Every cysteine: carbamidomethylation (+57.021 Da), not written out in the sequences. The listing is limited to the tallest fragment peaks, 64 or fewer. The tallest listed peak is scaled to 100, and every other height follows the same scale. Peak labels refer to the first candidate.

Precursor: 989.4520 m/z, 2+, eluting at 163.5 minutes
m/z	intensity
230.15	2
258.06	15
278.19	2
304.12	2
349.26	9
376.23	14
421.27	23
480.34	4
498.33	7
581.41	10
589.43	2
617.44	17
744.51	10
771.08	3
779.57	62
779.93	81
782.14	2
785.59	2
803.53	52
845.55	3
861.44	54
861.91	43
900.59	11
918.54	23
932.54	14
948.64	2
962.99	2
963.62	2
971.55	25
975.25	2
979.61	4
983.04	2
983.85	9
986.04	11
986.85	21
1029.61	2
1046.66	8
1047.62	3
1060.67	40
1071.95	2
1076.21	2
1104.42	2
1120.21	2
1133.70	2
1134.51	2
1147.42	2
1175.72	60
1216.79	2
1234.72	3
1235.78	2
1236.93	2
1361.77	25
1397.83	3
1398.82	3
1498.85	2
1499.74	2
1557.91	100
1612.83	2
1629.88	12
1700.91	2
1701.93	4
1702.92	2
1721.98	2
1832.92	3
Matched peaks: y2 278.19; y3 349.26; y4 480.34; y5 581.41; y6 744.51; y7 845.55; y8 932.54; y10 1060.67; y11 1175.72; y12 1361.77; y14 1557.91; y14^2+ 779.57; b2 258.06; b3 421.27; b5 617.44; b6 803.53; b7 918.54; b9 1046.66; b10 1133.70; b11 1234.72; b12 1397.83; b13 1498.85; b14 1629.88; b15 1700.91; b6-H2O 785.59; b7-H2O 900.59; b9-NH3 1029.61; b14-NH3 1612.83; a2 230.15; a5 589.43; b8-H2O or y9-H2O 971.55; b9 isotope 1047.62; b11 isotope 1235.78; b12 isotope 1398.82
Putative peptide: AWYPVWN[+0.9840]AGSTYTMAMK
Confidence: 99%
Monoisotopic mass: 1976.8801 Da; Intensity explained: 66%; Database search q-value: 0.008; Observed mass: 1976.889 Da

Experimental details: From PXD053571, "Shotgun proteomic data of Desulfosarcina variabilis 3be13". In terms of species, the sample is from Desulfosarcina variabilis str. Montpellier. Desulfosarcina variabilis 3be13, a sulfate-reducing bacterium, was grown on different organic substrates and analysed by shotgun proteomics. The design compares protein abundance across substrate adaptation conditions with biological replicates. Experimental condition: strain: 3be13; material: cell pellet. Cleavage enzyme: trypsin. Data acquired on Bruker Daltonics amaZon series. Expect fragment mass errors of up to 0.5 m/z.